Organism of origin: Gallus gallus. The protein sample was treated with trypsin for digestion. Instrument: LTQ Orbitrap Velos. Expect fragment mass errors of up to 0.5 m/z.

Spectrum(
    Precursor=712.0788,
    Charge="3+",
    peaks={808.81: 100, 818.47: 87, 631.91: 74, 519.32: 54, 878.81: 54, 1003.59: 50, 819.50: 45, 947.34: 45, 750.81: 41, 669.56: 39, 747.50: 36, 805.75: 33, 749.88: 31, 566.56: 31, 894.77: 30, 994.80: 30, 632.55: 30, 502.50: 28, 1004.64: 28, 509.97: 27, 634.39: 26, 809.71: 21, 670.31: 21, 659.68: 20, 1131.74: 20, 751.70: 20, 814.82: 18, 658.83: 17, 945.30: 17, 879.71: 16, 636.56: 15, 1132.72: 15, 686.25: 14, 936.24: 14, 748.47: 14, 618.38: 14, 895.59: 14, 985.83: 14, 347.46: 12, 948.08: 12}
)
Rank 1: no peptide assigned
Measured neutral mass: 2133.215 Da